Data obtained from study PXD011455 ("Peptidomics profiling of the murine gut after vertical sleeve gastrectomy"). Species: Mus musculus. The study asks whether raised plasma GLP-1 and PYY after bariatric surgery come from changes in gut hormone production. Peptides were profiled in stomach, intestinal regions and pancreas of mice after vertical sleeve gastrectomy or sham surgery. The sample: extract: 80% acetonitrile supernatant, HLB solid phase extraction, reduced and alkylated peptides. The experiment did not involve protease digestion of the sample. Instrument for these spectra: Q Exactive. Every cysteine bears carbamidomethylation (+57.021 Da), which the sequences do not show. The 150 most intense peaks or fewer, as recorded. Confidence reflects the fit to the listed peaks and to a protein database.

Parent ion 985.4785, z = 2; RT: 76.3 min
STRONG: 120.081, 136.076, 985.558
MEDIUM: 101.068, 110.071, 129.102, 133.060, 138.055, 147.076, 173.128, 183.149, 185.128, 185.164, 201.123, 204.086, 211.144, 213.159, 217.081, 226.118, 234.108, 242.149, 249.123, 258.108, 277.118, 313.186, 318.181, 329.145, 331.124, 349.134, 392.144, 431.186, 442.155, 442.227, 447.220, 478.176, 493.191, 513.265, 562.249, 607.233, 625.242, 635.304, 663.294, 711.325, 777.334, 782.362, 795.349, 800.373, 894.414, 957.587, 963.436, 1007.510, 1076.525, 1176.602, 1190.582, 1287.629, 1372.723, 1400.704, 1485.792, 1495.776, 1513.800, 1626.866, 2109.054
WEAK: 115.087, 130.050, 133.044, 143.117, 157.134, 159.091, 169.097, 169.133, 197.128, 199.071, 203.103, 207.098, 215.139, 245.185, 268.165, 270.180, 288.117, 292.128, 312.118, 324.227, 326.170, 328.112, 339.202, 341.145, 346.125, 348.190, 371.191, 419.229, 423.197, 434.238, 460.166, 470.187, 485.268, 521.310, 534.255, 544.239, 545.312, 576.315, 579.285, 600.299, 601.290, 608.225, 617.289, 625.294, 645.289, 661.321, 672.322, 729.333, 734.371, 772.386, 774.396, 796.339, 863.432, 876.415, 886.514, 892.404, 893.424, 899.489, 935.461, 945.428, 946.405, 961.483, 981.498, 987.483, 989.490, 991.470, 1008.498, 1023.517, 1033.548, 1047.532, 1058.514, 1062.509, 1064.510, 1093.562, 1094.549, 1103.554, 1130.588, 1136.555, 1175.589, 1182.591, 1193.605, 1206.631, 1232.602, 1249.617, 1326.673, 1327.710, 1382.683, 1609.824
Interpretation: ALQEASEAYLVGLFEDTN [0.99]
Modified residues: none; Theoretical neutral mass: 1968.9317 Da; Matched intensity: 51%; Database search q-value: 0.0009; Precursor neutral mass: 1968.942 Da
Marked peaks:
imm F 120.08
y1 133.06
imm Y 136.08
a2 157.13
b2 185.13
LV-CO internal 185.16
LV internal 213.16
y2-NH3 217.08
y2 234.11
LQ internal 242.15
FE-CO internal 249.12
QE internal 258.11
LVG internal 270.18
FE internal 277.12
EAS internal 288.12
b3 313.19
GLF internal 318.18
EDT-H2O internal 328.11
QEA internal 329.15
y3-H2O 331.12
EDT internal 346.13
AYL internal 348.19
y3 349.13
LQE internal 371.19
FED internal 392.14
b4 442.23
GLFE internal 447.22
y4-H2O 460.17
y4 478.18
a5 485.27
FEDT internal 493.19
b5 513.27
b6 600.30
y5-H2O 607.23
y5 625.24
b7-H2O 711.33
b7 729.33
y7-H2O 777.33
b8-H2O 782.36
y7 795.35
b8 800.37
y8-H2O 876.42
y8 894.41
b9-H2O 945.43
b9-NH3 946.41
b9 963.44
y9-H2O 989.49
y9 1007.51
b10-H2O 1058.51
b10 1076.53
b11 1175.59
b11 M+1 1176.60
b12 1232.60